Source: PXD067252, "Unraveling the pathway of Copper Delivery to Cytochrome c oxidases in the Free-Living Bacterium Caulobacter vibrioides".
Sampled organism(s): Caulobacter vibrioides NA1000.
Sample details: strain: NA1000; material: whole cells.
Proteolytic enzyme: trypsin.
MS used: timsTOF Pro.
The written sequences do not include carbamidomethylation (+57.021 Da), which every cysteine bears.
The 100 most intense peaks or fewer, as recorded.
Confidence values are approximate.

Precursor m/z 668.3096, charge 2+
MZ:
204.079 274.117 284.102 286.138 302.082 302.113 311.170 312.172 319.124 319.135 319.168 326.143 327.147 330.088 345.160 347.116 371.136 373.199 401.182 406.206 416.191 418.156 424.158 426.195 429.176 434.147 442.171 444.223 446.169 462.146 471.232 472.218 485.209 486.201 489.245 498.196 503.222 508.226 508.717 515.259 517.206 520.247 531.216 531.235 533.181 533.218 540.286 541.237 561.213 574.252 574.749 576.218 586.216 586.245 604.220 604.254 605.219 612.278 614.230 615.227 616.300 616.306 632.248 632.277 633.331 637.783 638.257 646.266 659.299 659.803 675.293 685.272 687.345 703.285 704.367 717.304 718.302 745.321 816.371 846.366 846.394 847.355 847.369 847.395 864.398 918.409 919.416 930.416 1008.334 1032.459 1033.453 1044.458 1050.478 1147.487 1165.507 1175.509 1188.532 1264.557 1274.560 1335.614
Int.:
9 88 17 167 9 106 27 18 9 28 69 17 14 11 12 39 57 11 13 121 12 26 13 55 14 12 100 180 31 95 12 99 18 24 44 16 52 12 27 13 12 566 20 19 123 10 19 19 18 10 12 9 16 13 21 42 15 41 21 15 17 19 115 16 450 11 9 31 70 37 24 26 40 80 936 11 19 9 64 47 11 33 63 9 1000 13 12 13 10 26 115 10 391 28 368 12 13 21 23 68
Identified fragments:
274.12  internal-DW-CO
286.14  b3
302.11  internal-DW
319.12  internal-WC-CO
345.16  internal-CAI
347.12  internal-WC
401.18  internal-VDW
406.21  y4
418.16  internal-WCA
444.22  a4
462.15  internal-DWC
472.22  b4
503.22  y5-NH3
520.25  y5
531.24  internal-WCAI
533.18  internal-DWCA
561.21  internal-VDWC
574.25  y10-H2O 2+
574.75  y10-H2O 2+ isotope
604.25  a5
616.31  y6-NH3
632.25  b5
633.33  y6
659.30  p-H2O 2+
659.80  p-H2O 2+ isotope
675.29  a6
685.27  b6-H2O
687.35  y7-NH3
703.29  b6
704.37  y7
816.37  b7
846.39  y8-H2O
847.37  y8-NH3
847.40  y8-H2O isotope
864.40  y8
930.42  b8
1032.46  y9-H2O
1033.45  y9-NH3
1050.48  y9
1147.49  y10-H2O
1165.51  y10
1335.61  p
Likeliest peptide: AVDWCAINSGSR (prob. 99%)
Calculated mass: 1334.6037 Da
Explained intensity: 82%
Cleavages seen: 7 of 11
Protein match: Carboxypeptidase G2 (CCNA_01677, A0A0H3C8N3)
Location: 25-36
Observed mass: 1334.605 Da
Order not fixed by the main ion series: A1-V2, S9-R12